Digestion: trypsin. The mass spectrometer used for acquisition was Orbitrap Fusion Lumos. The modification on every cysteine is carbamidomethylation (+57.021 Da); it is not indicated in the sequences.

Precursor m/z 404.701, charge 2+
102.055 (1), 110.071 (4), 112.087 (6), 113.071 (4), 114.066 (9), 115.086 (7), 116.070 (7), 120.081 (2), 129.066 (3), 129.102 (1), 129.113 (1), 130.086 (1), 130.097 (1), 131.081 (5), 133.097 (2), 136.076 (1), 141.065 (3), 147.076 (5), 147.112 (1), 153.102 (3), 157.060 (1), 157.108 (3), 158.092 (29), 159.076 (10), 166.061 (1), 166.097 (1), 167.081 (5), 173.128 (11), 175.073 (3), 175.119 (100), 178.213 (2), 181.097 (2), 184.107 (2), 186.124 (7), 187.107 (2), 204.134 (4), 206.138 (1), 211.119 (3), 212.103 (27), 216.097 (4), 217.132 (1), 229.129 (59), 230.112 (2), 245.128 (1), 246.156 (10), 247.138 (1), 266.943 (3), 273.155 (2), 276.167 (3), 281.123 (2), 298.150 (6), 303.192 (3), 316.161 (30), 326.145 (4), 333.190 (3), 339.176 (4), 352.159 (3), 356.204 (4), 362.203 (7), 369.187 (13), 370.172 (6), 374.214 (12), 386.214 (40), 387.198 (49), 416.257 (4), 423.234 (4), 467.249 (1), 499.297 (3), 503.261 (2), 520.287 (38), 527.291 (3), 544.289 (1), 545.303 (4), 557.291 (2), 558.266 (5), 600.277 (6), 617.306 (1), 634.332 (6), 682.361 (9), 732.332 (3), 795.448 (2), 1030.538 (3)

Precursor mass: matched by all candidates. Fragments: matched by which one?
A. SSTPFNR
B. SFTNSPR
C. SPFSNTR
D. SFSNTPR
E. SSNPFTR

E (SSNPFTR). Count of matched b and y ions: 3 for A, 1 for B, 2 for C, 1 for D and 6 for E.

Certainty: 95%
Explained peaks: 112.087 = imm. R-NH3, 120.081 = imm. F, 129.113 = imm. R, 147.076 = a2+, 157.060 = b2-H2O+, 157.108 = y1-H2O+, 158.092 = y1-NH3+, 175.073 = b2+, 175.119 = y1+, 276.167 = y2+, 423.234 = y3+, 503.261 = y4-NH3+, 520.287 = y4+, 617.306 = y5-NH3+, 634.332 = y5+